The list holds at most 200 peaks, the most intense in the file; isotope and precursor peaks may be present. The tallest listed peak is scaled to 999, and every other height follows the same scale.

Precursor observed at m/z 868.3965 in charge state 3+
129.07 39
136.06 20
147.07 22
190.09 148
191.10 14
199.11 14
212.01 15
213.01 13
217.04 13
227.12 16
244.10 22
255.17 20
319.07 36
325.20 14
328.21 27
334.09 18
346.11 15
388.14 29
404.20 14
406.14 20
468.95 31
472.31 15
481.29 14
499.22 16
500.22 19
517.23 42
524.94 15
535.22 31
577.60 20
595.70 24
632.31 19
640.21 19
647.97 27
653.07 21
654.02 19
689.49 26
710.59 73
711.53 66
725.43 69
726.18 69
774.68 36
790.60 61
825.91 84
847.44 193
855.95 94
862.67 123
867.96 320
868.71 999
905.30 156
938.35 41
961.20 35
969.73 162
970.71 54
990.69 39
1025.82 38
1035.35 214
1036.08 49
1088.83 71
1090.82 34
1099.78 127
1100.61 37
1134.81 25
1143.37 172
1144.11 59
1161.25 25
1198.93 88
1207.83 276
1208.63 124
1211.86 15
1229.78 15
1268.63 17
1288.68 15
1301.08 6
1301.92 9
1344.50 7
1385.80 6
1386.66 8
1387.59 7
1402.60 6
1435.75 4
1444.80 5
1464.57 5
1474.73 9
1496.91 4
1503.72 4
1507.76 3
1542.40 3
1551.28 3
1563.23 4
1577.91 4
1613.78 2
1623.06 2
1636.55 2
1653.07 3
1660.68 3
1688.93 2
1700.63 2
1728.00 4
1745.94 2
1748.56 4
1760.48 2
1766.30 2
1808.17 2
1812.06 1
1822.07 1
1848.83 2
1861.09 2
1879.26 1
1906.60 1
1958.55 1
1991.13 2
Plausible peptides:
  (+42.01)-M(+15.99)ESEMETQSARAEEGFTQVTRK	0.99
Modifications: acetylation on the N-terminus and oxidation on M1
Theoretical neutral mass: 2602.1639 Da
Precursor error: +1.4 ppm
Bonds covered: 9 of 21
Taxon: Homo sapiens
Observed mass: 2602.168 Da
Order not fixed by the main ion series: T7-Q8, S9-V19, T20-R21
Fragment annotation: y1-H2O = 129.07, y1 = 147.07, b1 = 190.09, b2 = 319.07, b3-H2O = 388.14, y3 = 404.20, b3 = 406.14, b4-H2O = 517.23, b4 = 535.22, y14²⁺ = 790.60, y16²⁺ = 905.30, y17²⁺ = 969.73, y18²⁺ = 1035.35, y19²⁺ = 1099.78, y20²⁺ = 1143.37, y21-H2O²⁺ or y21-NH3²⁺ = 1198.93, y21²⁺ = 1207.83, y13-H2O = 1474.73

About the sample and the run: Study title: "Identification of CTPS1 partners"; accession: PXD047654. Derived from Homo sapiens. Sample conditions: strain: HEK293T; material: cells; extract: GFP-Trap immunoprecipitate, on-bead tryptic digest. Proteins were subjected to digestion with trypsin. The peptide ions were fragmented by HCD; the mass spectrometer was Orbitrap Fusion. Low-resolution MS/MS; allow 0.5 m/z on fragment masses.